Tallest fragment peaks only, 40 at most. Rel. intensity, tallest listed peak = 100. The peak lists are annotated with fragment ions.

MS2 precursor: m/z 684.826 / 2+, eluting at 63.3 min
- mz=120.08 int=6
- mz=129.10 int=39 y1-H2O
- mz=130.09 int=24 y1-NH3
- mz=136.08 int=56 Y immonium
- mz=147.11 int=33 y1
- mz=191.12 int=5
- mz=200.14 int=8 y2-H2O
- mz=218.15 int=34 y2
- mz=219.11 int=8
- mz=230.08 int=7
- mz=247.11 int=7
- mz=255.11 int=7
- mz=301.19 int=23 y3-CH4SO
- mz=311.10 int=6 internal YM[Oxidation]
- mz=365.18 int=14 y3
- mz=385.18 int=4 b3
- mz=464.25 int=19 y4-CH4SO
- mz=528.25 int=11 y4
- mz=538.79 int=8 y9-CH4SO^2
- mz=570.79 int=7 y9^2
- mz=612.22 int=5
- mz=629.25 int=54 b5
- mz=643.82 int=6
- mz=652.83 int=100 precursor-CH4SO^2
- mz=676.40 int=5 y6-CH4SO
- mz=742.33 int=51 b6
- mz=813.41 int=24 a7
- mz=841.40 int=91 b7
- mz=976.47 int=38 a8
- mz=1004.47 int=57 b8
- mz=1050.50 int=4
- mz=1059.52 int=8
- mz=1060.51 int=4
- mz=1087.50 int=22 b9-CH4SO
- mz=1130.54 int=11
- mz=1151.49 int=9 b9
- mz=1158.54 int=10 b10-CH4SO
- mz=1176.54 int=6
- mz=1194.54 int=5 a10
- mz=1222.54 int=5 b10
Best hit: [Acetyl]-ADREDLVYM[Oxidation]AK (99%)
Theoretical neutral mass: 1367.6391 Da; Share of listed intensity explained: 90%; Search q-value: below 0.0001; Protein match: 14-3-3 protein epsilon (MEDL_53474, A0A8S3UF93); Protein's organism: Mytilus edulis; Order not shown by the fragments: A1-D2, E4-D5

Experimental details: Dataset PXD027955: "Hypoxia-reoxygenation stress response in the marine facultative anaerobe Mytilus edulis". Material from Mytilus edulis was analysed. For digestion, trypsin was used. The mass spectrometer was Q Exactive.